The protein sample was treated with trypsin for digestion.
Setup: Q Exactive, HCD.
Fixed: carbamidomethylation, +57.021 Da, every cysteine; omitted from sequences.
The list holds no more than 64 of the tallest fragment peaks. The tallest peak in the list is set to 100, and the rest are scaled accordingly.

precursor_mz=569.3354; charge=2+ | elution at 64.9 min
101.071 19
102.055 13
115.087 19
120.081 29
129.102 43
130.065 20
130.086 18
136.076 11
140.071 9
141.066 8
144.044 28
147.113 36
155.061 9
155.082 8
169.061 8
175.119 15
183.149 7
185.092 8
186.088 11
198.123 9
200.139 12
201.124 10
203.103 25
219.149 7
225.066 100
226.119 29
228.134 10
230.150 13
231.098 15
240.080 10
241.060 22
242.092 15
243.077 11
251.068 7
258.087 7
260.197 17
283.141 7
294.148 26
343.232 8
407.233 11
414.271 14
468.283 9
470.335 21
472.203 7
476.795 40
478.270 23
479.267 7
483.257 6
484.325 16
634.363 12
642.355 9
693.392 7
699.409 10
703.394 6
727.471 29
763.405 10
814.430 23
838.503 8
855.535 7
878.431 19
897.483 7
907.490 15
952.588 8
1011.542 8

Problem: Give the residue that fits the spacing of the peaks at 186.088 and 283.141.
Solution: Difference 97.053, in line with proline (P) (residue mass 97.053).

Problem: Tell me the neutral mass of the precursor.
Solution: That works out to 1136.656 Da: (m/z − 1.00728) × 2.

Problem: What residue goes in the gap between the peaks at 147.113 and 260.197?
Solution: Here the gap is 113.084, a match for leucine or isoleucine (L/I) with its residue mass of 113.084.

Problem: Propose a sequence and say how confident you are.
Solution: ANPQGSLPILK
P(correct): 0.99

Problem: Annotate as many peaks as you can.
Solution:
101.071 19 immonium Q
102.055 13 ?
115.087 19 ?
120.081 29 ?
129.102 43 y1-H2O
130.065 20 ?
130.086 18 y1-NH3
136.076 11 ?
140.071 9 ?
141.066 8 ?
144.044 28 ?
147.113 36 y1
155.061 9 ?
155.082 8 ?
169.061 8 b2-NH3
175.119 15 ?
183.149 7 ?
185.092 8 ?
186.088 11 b2
198.123 9 ?
200.139 12 ?
201.124 10 ?
203.103 25 ?
219.149 7 ?
225.066 100 ?
226.119 29 ?
228.134 10 ?
230.150 13 ?
231.098 15 ?
240.080 10 ?
241.060 22 ?
242.092 15 ?
243.077 11 ?
251.068 7 ?
258.087 7 ?
260.197 17 y2
283.141 7 b3
294.148 26 ?
343.232 8 ?
407.233 11 ?
414.271 14 ?
468.283 9 y9-NH3^2
470.335 21 y4
472.203 7 ?
476.795 40 y9^2
478.270 23 ?
479.267 7 ?
483.257 6 PQGSL internal
484.325 16 ?
634.363 12 ?
642.355 9 ?
693.392 7 ?
699.409 10 ?
703.394 6 ?
727.471 29 y7
763.405 10 ?
814.430 23 ?
838.503 8 y8-NH3
855.535 7 y8
878.431 19 ?
897.483 7 ?
907.490 15 ?
952.588 8 y9
1011.542 8 ?

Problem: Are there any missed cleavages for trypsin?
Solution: Missed sites: 0.

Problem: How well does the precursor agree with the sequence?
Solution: The error is +0.8 ppm, given a calculated m/z of 569.3350.

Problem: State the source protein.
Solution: glutathione dehydrogenase (ascorbate) (D9Q98_010276, A0A9D4TJU1), residues 68 to 78.